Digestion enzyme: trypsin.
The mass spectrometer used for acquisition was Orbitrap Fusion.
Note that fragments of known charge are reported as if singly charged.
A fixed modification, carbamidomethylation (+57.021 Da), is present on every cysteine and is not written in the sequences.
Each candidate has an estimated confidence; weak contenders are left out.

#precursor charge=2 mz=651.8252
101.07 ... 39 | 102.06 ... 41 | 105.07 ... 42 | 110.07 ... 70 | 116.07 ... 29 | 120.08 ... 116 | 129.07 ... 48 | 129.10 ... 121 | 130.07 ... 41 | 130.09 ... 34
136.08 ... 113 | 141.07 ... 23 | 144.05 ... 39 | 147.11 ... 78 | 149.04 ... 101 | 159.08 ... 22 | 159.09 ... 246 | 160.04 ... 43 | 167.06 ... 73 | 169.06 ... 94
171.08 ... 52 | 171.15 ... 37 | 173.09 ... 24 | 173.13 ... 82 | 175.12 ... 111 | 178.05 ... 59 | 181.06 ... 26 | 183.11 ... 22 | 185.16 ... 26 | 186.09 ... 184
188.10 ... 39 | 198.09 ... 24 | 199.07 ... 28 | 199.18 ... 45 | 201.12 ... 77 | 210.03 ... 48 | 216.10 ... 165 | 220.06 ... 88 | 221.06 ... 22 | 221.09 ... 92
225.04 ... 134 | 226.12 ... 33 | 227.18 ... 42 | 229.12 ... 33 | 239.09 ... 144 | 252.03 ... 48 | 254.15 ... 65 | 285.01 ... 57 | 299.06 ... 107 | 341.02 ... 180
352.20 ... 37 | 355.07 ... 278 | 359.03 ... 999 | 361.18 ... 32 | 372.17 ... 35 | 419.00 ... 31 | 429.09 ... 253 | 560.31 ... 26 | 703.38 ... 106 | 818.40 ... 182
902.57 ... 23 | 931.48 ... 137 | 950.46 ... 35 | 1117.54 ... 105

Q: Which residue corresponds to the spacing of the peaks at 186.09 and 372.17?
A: That is a gap of 186.08, so it matches tryptophan (W) (residue mass 186.08).

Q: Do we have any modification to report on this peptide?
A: No, none.

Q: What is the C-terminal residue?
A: Arginine [R].

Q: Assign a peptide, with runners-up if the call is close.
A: GQWLDTQLADR
Confidence: 99%

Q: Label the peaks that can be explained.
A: y1 at 175.12, y3 at 361.18, y6 at 703.38, y7 at 818.40, y8 at 931.48, y9 at 1117.54, b2 at 186.09, b3 at 372.17, b2-NH3 at 169.06, immonium Q at 101.07, immonium W at 159.09

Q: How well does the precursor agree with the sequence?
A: theoretical_mz=651.8255; error=-0.4 ppm.

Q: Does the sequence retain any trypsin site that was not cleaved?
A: No missed sites.

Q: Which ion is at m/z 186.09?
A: At m/z 186.09: b2, corresponding to the first 2 residues (GQ), charge 1+.

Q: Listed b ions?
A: b2 and b3.